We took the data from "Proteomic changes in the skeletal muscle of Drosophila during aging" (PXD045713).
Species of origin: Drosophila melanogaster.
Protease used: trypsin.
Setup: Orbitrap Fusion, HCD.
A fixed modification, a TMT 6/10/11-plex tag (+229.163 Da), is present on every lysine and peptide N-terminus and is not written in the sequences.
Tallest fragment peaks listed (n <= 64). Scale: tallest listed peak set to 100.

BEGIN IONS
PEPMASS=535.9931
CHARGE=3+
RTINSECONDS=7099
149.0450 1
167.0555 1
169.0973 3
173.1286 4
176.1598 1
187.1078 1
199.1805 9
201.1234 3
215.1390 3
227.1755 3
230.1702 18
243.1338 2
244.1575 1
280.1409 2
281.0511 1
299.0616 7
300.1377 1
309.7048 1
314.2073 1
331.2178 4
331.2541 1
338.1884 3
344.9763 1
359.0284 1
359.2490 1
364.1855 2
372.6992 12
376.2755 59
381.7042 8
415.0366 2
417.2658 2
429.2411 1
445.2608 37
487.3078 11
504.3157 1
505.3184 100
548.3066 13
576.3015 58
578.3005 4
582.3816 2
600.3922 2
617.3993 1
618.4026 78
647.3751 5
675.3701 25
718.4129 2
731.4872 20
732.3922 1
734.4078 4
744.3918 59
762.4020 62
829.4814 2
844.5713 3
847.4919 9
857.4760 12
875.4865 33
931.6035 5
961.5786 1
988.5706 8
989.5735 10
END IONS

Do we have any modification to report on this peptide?
No, there is none to report.

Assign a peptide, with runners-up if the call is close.
1) TNMVSLLLEK, very high

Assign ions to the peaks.
y1 = 376.2755 | y2 = 505.3184 | y3 = 618.4026 | y3^2 = 309.7048 | y4 = 731.4872 | y5 = 844.5713 | y6 = 931.6035 | b1 = 331.2178 | b2 = 445.2608 | b3 = 576.3015 | b4 = 675.3701 | b5 = 762.4020 | b6 = 875.4865 | b7 = 988.5706 | y1-17 = 359.2490 | y2-18 = 487.3078 | y2-18^2 = 244.1575 | y3-18 = 600.3922 | b5-18 = 744.3918 | b6-18 = 857.4760 | a2 = 417.2658 | a3 = 548.3066 | a4 = 647.3751 | a5 = 734.4078 | a6 = 847.4919 | int(VS-18) = 169.0973 | int(SL-28) = 173.1286 | int(VS) = 187.1078 | int(LL-28) = 199.1805 | int(SL) = 201.1234 | int(LE-28) = 215.1390 | int(LL) = 227.1755 | int(LE) = 243.1338 | int(SLL) = 314.2073 | whole tag = 230.1702 | b7 isotope = 989.5735

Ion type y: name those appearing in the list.
y1, y2, y3, y4, y5 and y6.

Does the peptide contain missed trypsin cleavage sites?
The peptide contains none.

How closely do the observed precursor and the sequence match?
m/z calculated: 535.9932. Resulting error: -0.1 ppm.

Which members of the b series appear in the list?
b1, b2, b3, b4, b5, b6 and b7.